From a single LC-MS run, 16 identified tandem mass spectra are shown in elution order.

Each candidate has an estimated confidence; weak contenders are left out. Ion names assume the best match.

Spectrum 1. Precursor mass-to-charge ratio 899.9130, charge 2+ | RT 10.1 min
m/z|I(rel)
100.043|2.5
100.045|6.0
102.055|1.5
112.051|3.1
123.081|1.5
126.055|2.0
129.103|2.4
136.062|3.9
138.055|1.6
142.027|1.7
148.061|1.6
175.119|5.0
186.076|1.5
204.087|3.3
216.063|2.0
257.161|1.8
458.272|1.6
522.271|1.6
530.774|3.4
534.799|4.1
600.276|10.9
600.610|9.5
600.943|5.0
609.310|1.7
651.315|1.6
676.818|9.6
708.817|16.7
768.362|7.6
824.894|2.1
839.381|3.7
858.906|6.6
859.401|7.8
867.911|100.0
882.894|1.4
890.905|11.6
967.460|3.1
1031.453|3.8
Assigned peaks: 175.119: y1 +R | 522.271: y4 +M[Oxidation]VT | 651.315: y5 +E | 1031.453: y8 +HNE | 708.817: y11(2+) +NRD | 768.362: b7 | 458.272: y4-CH4SO | 967.460: y8-CH4SO | 676.818: y11-CH4SO(2+) | 867.911: precursor-CH4SO(2+) | 890.905: precursor-H2O(2+) | 102.055: imm E
Likeliest peptide: APVDNRDHNEEM[Oxidation]VTR [0.90]

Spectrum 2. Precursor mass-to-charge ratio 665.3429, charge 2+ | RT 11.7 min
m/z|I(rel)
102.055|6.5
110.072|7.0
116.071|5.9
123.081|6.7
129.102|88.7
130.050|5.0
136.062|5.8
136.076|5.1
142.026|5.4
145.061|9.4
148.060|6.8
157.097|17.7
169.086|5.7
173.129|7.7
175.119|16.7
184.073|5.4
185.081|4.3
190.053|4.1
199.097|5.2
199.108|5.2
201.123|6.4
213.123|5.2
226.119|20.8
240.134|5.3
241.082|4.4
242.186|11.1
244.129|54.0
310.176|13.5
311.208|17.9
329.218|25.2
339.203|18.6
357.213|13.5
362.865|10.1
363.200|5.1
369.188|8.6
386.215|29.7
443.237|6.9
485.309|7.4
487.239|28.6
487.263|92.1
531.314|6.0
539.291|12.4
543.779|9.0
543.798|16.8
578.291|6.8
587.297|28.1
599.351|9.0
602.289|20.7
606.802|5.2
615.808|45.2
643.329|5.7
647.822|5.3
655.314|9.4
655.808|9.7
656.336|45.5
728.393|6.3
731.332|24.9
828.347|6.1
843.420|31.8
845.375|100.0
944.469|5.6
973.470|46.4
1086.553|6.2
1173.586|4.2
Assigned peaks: 175.119: y1 +R | 386.215: y3 +PN | 487.263: y4 +T | 602.289: y5 +D | 731.332: y6 +E | 845.375: y7 +N | 973.470: y8 +K | 487.239: y8(2+) | 1086.553: y9 +L | 543.779: y9(2+) | 1173.586: y10 +S | 587.297: y10(2+) | 615.808: y11(2+) +G | 157.097: b2 +VG | 244.129: b3 +S | 357.213: b4 +L | 485.309: b5 +K | 599.351: b6 +N | 728.393: b7 +E | 843.420: b8 +D | 944.469: b9 +T | 578.291: b11(2+) +PN | 369.188: y3-NH3 | 828.347: y7-NH3 | 606.802: y11-H2O(2+) | 226.119: b3-H2O | 339.203: b4-H2O | 129.102: a2 | 329.218: a4 | 656.336: precursor-H2O(2+) | 145.061: internal GS | 173.129: internal SL-CO | 199.108: internal TP | 201.123: internal SL | 242.186: internal LK | 102.055: imm E
Likeliest peptide: VGSLKNEDTPNR [0.99]

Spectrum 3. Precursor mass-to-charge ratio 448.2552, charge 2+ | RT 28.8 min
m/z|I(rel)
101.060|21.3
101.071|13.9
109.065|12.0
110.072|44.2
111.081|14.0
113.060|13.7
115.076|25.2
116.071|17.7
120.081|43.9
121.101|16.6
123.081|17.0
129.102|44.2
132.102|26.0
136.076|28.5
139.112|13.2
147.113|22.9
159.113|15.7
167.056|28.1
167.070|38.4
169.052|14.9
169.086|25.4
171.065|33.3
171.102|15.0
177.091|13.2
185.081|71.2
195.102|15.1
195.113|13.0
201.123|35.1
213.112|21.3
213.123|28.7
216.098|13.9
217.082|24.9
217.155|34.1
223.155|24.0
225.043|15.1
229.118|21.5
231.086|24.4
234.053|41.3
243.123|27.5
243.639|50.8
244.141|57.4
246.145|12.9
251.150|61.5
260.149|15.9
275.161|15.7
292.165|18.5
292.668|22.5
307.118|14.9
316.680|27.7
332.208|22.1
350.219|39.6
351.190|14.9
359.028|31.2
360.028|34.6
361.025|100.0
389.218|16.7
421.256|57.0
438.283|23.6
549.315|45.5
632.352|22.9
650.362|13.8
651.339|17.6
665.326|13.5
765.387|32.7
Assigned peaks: 132.102: y1 +L | 246.145: y2 +N | 251.150: b2 +HL | 350.219: b3 +V | 421.256: b4 +A | 549.315: b5 +Q | 275.161: b5(2+) | 650.362: b6 +T | 229.118: y2-NH3 | 332.208: b3-H2O | 632.352: b6-H2O | 316.680: b6-H2O(2+) | 223.155: a2 | 101.071: imm Q | 110.072: imm H
Likeliest peptide: HLVAQTNL [0.99]

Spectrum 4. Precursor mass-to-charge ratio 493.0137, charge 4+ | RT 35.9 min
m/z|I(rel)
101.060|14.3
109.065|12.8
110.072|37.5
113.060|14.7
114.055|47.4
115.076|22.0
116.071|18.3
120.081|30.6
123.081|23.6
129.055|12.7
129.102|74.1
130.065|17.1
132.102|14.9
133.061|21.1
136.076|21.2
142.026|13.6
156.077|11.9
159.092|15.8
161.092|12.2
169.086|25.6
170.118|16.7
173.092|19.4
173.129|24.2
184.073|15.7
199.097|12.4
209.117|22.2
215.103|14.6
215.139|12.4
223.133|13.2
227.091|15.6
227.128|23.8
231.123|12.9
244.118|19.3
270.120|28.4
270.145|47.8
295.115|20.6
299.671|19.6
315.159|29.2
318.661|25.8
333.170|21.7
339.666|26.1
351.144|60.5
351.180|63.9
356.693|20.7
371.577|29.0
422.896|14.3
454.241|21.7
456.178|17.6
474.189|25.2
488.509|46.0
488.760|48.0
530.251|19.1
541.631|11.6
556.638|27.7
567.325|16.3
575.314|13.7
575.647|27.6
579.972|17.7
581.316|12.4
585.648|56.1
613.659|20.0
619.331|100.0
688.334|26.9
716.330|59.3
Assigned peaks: 133.061: y1 +N | 270.120: y2 +H | 454.241: y4 +AL | 567.325: y5 +I | 556.638: y14(3+) | 585.648: y15(3+) +S | 619.331: y16(3+) +T | 114.055: b1 +[Acetyl]-A | 215.103: b2 +T | 488.509: precursor-H2O(4+) | 488.760: precursor-NH3(4+) | 110.072: imm H | 120.081: imm F
Likeliest peptide: [Acetyl]-ATSNNPRKFSEKIALHN [0.90]

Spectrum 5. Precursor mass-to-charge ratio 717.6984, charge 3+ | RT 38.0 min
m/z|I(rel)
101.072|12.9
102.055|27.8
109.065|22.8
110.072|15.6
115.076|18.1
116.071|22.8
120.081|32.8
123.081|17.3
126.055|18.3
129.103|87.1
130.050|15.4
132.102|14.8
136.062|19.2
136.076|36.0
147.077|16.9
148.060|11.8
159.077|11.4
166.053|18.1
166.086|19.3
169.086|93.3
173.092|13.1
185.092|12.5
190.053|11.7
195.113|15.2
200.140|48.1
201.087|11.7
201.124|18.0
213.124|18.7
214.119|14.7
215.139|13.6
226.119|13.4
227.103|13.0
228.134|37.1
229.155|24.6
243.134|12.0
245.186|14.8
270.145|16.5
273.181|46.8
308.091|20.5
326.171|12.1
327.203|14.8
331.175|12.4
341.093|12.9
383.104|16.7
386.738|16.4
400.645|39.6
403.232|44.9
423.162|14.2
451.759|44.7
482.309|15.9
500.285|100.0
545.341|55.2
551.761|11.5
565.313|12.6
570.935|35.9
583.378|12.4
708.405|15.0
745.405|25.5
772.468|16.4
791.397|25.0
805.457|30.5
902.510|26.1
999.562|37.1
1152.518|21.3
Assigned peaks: 132.102: y1 +I | 482.309: y4 +PPR | 708.405: y6 +PE | 805.457: y7 +P | 403.232: y7(2+) | 902.510: y8 +P | 451.759: y8(2+) | 999.562: y9 +P | 500.285: y9(2+) | 1152.518: b10 | 101.072: imm Q | 102.055: imm E | 136.076: imm Y
Likeliest peptide: YSKQETQSAEPPPPEPPRI [0.90]

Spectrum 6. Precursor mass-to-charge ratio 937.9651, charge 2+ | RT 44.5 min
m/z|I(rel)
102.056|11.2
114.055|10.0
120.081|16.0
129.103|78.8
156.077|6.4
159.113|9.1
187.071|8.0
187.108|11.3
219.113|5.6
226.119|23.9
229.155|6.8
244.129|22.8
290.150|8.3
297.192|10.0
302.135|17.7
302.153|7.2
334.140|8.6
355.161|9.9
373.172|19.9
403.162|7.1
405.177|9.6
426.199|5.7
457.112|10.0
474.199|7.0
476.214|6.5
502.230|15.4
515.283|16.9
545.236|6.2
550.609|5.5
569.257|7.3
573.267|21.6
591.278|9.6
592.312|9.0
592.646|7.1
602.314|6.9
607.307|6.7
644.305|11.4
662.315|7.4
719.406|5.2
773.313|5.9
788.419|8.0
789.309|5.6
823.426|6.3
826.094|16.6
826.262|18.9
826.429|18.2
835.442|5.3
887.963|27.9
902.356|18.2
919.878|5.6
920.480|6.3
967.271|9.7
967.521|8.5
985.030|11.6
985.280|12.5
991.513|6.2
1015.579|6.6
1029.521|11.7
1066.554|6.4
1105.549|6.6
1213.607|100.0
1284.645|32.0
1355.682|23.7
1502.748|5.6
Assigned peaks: 515.283: y5 | 602.314: y6 +S | 1029.521: y11 | 1213.607: y13 +PS | 607.307: y13(2+) | 1284.645: y14 +A | 1355.682: y15 +A | 1502.748: y16 +F | 187.108: b2 +SV | 302.135: b3 +D | 373.172: b4 +A | 591.278: b6 +FA | 662.315: b7 +A | 355.161: b4-H2O | 502.230: b5-H2O | 573.267: b6-H2O | 644.305: b7-H2O | 159.113: a2 | 187.071: internal DA | 219.113: internal AF | 290.150: internal AFA | 297.192: internal PAK | 334.140: internal DAF | 405.177: internal DAFA | 102.056: imm E | 120.081: imm F
Likeliest peptide: SVDAFAAPSPASTASPAKAE [0.90]

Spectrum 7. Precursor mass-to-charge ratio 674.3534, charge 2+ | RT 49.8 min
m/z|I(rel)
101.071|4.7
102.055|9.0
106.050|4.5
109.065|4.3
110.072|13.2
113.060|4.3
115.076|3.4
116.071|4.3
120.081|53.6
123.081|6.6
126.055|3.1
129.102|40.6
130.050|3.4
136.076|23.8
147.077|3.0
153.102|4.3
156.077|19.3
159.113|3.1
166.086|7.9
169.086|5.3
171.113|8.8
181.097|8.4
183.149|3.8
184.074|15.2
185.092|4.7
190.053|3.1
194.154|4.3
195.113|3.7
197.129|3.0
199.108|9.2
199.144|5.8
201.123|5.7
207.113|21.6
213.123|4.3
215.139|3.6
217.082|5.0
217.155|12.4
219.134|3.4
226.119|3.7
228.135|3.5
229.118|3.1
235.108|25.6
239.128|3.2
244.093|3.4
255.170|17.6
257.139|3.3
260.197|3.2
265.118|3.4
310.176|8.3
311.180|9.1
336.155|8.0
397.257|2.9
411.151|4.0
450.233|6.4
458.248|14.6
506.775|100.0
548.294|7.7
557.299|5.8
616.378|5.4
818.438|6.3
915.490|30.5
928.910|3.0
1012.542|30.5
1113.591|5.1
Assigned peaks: 616.378: y5 | 818.438: y7 +SD | 915.490: y8 +P | 458.248: y8(2+) | 1012.542: y9 +P | 506.775: y9(2+) | 1113.591: y10 +T | 557.299: y10(2+) | 235.108: b2 +AY | 336.155: b3 +T | 548.294: y10-H2O(2+) | 207.113: a2 | 171.113: internal TP-CO | 181.097: internal TP-H2O | 185.092: internal PS | 195.113: internal PP | 199.108: internal TP | 201.123: internal DL-CO | 229.118: internal DL | 265.118: internal YT | 101.071: imm Q | 136.076: imm Y
Likeliest peptide: AYTPPSDLQSRL [0.90]

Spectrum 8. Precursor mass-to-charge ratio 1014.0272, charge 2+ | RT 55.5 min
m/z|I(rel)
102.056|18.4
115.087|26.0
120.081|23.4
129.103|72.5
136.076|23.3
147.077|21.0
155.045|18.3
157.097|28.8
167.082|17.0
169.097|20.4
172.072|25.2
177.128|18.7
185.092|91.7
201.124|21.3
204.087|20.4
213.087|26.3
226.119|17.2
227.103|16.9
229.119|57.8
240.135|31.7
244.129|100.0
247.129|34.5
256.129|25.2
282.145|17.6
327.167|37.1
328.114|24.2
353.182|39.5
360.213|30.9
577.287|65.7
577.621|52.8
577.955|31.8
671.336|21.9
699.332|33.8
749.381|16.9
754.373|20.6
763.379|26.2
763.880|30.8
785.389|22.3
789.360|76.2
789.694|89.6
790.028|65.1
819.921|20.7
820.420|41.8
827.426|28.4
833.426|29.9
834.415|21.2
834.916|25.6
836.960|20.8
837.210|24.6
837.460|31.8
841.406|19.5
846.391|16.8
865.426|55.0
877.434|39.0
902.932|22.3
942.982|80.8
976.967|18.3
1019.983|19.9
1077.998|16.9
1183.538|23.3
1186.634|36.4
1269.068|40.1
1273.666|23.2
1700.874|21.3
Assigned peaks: 247.129: y2 +DL | 360.213: y3 +I | 1186.634: y12 | 1273.666: y13 +S | 1700.874: y18 | 942.982: y20(2+) +PS | 240.135: b3 +AAP | 327.167: b4 +S | 754.373: b9 | 841.406: b10 +S | 834.415: b19(2+) | 229.119: y2-H2O | 115.087: a2 | 226.119: internal SGV-H2O | 244.129: internal SGV | 256.129: internal APS | 282.145: internal PSP | 353.182: internal APSP | 102.056: imm E | 834.916: b19(2+) iso1
Likeliest peptide: AAPSPASTASPAKAESSGVIDL [0.90]

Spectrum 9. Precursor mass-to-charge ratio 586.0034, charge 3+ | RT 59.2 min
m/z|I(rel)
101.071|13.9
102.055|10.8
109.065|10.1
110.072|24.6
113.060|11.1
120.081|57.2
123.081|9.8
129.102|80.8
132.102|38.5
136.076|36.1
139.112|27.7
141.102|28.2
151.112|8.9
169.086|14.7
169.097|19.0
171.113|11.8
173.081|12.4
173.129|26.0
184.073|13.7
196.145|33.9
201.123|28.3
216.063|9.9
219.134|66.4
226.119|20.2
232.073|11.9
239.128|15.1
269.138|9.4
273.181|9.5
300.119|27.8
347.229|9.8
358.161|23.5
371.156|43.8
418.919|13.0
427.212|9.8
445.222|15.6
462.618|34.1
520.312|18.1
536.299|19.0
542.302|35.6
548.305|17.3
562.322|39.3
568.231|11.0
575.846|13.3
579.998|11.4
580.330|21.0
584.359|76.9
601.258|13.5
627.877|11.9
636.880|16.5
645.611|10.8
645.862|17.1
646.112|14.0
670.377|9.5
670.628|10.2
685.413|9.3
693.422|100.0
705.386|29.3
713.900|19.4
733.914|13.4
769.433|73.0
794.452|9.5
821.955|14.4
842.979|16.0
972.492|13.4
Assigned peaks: 132.102: y1 +L | 219.134: y2 +S | 347.229: y3 +K | 693.422: y11(2+) | 794.452: y13(2+) +SD | 842.979: y14(2+) +P | 562.322: y14(3+) | 169.097: b2 +AP | 371.156: b4 +SD | 705.386: b12(2+) | 769.433: b13(2+) +K | 201.123: y2-H2O | 141.102: a2 | 579.998: precursor-H2O(3+) | 580.330: precursor-NH3(3+) | 300.119: internal PSD | 101.071: imm Q | 120.081: imm F
Likeliest peptide: APSDPRLRQFLQKSL [0.90]

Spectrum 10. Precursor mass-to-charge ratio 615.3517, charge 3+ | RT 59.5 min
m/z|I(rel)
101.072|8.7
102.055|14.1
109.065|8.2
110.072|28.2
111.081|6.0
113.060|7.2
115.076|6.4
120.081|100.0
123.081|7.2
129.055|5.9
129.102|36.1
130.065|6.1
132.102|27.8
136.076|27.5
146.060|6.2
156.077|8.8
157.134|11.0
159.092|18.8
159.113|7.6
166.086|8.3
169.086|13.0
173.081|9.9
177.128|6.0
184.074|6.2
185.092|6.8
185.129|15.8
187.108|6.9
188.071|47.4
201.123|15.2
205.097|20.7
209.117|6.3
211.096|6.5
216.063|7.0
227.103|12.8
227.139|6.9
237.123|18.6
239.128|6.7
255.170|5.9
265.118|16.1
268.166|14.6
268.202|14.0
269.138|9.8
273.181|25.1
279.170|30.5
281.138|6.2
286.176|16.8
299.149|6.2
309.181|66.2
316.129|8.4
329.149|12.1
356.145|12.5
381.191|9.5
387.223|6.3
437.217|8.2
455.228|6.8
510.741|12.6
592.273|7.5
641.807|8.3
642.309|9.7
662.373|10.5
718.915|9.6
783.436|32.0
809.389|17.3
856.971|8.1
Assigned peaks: 132.102: y1 +L | 279.170: y2 +F | 662.373: b12(2+) | 718.915: b13(2+) +L | 783.436: b14(2+) +E | 856.971: b15(2+) +F | 268.166: internal PVA | 102.055: imm E | 120.081: imm F
Likeliest peptide: NLRKSPVAKDVDLEFL [0.90]

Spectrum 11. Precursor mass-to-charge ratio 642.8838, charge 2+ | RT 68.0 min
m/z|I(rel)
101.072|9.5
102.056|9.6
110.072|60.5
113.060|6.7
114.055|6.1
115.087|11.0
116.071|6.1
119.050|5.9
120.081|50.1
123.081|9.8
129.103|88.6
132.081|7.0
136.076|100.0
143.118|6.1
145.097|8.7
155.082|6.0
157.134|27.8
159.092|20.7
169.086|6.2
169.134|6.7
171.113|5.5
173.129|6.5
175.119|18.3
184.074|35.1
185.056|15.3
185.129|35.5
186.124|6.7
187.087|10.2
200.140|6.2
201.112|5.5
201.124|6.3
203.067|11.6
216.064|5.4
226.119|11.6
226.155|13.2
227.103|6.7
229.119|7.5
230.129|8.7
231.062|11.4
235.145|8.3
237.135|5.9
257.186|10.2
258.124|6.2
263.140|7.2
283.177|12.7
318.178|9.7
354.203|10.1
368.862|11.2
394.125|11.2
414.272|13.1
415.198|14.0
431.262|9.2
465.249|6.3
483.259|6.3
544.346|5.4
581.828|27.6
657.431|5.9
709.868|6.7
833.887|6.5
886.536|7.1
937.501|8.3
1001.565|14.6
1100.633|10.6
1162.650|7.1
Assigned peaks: 318.178: y3 +GNK | 431.262: y4 +L | 544.346: y5 +L | 657.431: y6 +L | 886.536: y8 +TQ | 1001.565: y9 +D | 1100.633: y10 +V | 185.129: b2 +LA | 129.103: y1-H2O | 157.134: a2 | 101.072: imm Q
Likeliest peptide: LAVDTQLLLGNK [0.90]

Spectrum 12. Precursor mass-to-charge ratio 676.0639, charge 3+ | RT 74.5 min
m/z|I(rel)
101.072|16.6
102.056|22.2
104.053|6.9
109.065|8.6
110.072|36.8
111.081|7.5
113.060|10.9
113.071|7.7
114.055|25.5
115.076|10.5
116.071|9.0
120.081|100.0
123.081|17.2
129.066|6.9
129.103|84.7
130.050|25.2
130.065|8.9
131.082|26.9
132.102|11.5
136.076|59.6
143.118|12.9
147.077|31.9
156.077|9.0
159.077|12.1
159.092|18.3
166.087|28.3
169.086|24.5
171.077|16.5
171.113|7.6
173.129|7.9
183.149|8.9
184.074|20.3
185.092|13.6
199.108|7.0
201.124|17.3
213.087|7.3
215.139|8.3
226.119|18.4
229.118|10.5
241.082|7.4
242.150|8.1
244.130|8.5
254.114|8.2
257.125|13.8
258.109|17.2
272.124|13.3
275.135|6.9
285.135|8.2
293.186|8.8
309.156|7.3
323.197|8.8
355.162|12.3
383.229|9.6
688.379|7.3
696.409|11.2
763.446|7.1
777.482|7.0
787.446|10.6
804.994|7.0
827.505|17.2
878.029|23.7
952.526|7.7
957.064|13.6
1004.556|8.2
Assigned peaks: 147.077: y1 +Q | 275.135: y2 +Q | 827.505: y14(2+) | 878.029: y15(2+) +T | 957.064: y17(2+) +GT | 114.055: b1 +[Acetyl]-A | 171.077: b2 +G | 272.124: b3 +T | 129.066: y1-H2O | 130.050: y1-NH3 | 257.125: y2-H2O | 258.109: y2-NH3 | 254.114: b3-H2O | 355.162: b4-H2O | 244.130: a3 | 101.072: imm Q | 102.056: imm E
Likeliest peptide: [Acetyl]-AGTTTIEAVKRKIQVLQQ [0.90]

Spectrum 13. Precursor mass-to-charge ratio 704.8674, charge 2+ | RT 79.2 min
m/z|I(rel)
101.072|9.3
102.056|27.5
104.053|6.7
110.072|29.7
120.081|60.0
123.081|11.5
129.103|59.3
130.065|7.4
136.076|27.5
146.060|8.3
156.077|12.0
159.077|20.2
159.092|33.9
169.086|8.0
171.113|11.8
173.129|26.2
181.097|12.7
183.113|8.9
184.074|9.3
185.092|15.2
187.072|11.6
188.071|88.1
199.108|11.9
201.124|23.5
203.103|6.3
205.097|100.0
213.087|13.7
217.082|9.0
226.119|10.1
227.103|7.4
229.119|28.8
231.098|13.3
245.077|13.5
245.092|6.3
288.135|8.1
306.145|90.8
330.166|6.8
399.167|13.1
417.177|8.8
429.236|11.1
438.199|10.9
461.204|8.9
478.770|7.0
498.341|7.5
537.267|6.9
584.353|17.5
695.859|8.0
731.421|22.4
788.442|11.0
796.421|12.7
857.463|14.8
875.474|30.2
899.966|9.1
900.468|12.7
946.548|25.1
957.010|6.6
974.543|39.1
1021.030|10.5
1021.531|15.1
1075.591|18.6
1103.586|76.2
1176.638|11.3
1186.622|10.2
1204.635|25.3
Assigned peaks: 205.097: y1 +W | 306.145: y2 +T | 584.353: b5 | 731.421: b6 +F | 788.442: b7 +G | 875.474: b8 +S | 974.543: b9 +V | 1103.586: b10 +E | 1204.635: b11 +T | 288.135: y2-H2O | 417.177: y3-H2O | 857.463: b8-H2O | 429.236: b8-H2O(2+) | 478.770: b9-H2O(2+) | 1186.622: b11-H2O | 946.548: a9 | 1075.591: a10 | 1176.638: a11 | 695.859: precursor-H2O(2+) | 173.129: internal SL-CO | 183.113: internal SL-H2O | 201.124: internal SL | 203.103: internal ET-CO | 213.087: internal ET-H2O | 229.119: internal VE | 231.098: internal ET | 330.166: internal VET | 102.056: imm E | 120.081: imm F | 159.092: imm W
Likeliest peptide: IRNSLFGSVETW [0.99]

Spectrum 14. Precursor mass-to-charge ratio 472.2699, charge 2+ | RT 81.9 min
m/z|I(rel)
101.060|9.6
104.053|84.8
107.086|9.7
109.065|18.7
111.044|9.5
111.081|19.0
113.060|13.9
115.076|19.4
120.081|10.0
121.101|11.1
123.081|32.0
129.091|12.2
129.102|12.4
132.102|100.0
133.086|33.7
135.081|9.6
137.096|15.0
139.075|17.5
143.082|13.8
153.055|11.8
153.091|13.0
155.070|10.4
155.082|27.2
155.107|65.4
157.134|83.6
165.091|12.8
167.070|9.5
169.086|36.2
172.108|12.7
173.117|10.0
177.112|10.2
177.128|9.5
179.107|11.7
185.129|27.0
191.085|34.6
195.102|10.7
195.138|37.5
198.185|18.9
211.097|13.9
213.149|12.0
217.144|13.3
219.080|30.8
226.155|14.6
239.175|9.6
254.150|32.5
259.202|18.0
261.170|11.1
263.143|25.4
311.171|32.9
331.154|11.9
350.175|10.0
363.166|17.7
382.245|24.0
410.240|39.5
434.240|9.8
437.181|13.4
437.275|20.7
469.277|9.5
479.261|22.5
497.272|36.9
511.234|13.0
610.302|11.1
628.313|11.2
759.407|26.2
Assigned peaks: 132.102: y1 +L | 263.143: y2 +M | 350.175: y3 +S | 759.407: y8 | 185.129: b2 +AL | 157.134: a2 | 254.150: internal PGV | 311.171: internal PGVG | 410.240: internal PGVGV | 497.272: internal PGVGVS | 104.053: imm M
Likeliest peptide: ALPGVGVSML [0.90]

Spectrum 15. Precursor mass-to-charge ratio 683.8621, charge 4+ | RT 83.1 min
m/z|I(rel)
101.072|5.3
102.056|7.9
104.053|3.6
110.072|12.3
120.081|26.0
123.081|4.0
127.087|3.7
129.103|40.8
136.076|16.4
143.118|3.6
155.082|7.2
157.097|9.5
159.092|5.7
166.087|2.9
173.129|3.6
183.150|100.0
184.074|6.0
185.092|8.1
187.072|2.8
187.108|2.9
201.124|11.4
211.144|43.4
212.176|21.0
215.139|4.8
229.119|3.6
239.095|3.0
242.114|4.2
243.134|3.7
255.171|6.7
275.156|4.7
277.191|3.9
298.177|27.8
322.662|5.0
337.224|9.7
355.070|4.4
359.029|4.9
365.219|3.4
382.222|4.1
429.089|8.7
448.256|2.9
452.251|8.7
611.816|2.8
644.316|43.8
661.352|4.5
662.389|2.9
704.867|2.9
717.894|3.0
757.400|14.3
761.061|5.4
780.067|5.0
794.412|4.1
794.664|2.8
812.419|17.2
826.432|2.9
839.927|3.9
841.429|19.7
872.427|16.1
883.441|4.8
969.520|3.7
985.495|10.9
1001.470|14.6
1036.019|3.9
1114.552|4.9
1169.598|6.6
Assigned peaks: 644.316: y5 | 322.662: y5(2+) | 757.400: y6 +I | 872.427: y7 +D | 1001.470: y8 +E | 1114.552: y9 +L | 985.495: y16(2+) | 1036.019: y17(2+) +T | 761.061: y19(3+) +PL | 1169.598: y20(2+) +G | 780.067: y20(3+) | 812.419: y21(3+) +P | 841.429: y22(3+) +S | 211.144: b2 +PI | 298.177: b3 +S | 452.251: b5 +PG | 662.389: b7 +PL | 187.072: y2-H2O | 183.150: a2 | 127.087: internal PG-CO | 155.082: internal PG | 157.097: internal SP-CO | 173.129: internal IS-CO | 185.092: internal SP | 201.124: internal IS | 215.139: internal LT | 229.119: internal DI | 242.114: internal SPG | 243.134: internal LE | 365.219: internal PGPL | 102.056: imm E | 104.053: imm M | 159.092: imm W
Likeliest peptide: PISPGPLTPMREKDVLEDIPRWEG [0.90]

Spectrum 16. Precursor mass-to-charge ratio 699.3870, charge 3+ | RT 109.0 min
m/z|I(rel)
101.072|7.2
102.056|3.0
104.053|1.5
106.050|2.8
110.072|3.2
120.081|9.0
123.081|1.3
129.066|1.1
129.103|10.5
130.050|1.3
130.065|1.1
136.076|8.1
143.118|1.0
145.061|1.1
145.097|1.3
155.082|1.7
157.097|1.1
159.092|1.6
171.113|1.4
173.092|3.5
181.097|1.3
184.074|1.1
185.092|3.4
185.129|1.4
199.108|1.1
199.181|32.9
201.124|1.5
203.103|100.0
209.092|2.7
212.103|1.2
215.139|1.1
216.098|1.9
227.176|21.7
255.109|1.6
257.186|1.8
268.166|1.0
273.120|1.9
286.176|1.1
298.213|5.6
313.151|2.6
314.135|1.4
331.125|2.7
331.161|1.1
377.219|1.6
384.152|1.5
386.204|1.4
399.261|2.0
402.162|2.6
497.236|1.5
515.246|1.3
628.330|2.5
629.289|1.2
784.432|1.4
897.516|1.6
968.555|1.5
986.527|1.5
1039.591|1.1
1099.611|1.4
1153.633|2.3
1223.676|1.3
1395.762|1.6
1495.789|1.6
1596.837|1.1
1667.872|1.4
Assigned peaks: 106.050: y1 +S | 203.103: y2 +P | 331.161: y3 +Q | 986.527: y9 | 1099.611: y10 +I | 227.176: b2 +LI | 298.213: b3 +A | 399.261: b4 +T | 628.330: b7 +GGD | 1395.762: b14 | 185.092: y2-H2O | 313.151: y3-H2O | 314.135: y3-NH3 | 1223.676: y12-H2O | 199.181: a2 | 143.118: internal LG-CO | 145.061: internal GS | 145.097: internal AT-CO | 155.082: internal AT-H2O | 171.113: internal LG | 173.092: internal AT | 185.129: internal IA | 216.098: internal SQ | 255.109: internal GSQ-H2O | 268.166: internal IAT-H2O | 273.120: internal GSQ | 286.176: internal IAT | 331.125: internal TGGD | 386.204: internal LGSQ | 101.072: imm Q | 102.056: imm E
Likeliest peptide: LIATGGDINAAIERLLGSQPS [0.99]

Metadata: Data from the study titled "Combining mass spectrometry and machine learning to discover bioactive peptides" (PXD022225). Material from Mus musculus was analysed. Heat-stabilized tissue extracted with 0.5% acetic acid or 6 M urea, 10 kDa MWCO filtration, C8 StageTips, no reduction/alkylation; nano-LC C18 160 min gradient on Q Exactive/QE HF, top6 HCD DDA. The sample: material: brain; strain: C57BL/KS; genotype: Lepr db/+; health: lean control; time: age 15 weeks. The experiment did not involve protease digestion of the sample. Fragmentation by HCD.